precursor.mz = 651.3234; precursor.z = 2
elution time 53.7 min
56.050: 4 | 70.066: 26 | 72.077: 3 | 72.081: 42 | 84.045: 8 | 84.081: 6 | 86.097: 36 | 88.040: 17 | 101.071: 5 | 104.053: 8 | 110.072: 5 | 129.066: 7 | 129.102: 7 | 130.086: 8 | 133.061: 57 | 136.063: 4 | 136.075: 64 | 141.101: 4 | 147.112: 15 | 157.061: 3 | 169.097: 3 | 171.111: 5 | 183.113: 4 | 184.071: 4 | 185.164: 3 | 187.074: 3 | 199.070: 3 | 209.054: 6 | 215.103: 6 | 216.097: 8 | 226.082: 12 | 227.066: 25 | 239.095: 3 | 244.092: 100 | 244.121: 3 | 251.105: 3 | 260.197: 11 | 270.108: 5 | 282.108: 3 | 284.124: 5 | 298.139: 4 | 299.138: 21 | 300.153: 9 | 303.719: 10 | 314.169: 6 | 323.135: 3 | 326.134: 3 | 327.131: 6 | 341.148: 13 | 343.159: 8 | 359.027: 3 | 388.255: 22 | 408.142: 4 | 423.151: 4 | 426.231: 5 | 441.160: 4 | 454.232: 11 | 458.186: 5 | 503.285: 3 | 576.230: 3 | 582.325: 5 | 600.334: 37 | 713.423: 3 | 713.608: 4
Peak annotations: 147.112 -> y1 +K | 260.197 -> y2 +I | 388.255 -> y4 +GA | 503.285 -> y5 +N[Deamidated] | 600.334 -> y6 +P | 713.423 -> y7 +L | 244.092 -> b2 +DQ | 343.159 -> b3 +V | 458.186 -> b4 +D | 129.102 -> y1-H2O | 130.086 -> y1-NH3 | 226.082 -> b2-H2O | 227.066 -> b2-NH3 | 326.134 -> b3-NH3 | 441.160 -> b4-NH3 | 88.040 -> a1 | 216.097 -> a2 | 129.066 -> internal-GA | 215.103 -> internal-VD | 270.108 -> internal-PN[Deamidated]G | 341.148 -> internal-PN[Deamidated]GA | 454.232 -> internal-PN[Deamidated]GAI | 70.066 -> P immonium | 72.081 -> V immonium | 84.045 -> Q-NH3 immonium | 84.081 -> K-NH3 immonium | 86.097 -> L/I immonium | 101.071 -> Q immonium | 104.053 -> M immonium
Best hit: DQVDMLPN[Deamidated]GAIK
Estimated confidence: 0.99
Mods: deamidation on N8 | Explained intensity: 62% | Cleavages seen: 9 of 11 | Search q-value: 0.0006 | Order taken from the database: D1-Q2, G9-A10

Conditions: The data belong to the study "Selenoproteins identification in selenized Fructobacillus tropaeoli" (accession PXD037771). The sample analysed here came from Fructobacillus tropaeoli. Recorded for this sample: strain: CRL 2034; material: cell-free extract; medium: MRSf; time: 24 h growth; extract: size-exclusion chromatography selenium peak fraction, trypsin digest. The sample was digested using trypsin. Data were collected with HCD fragmentation on Q Exactive HF.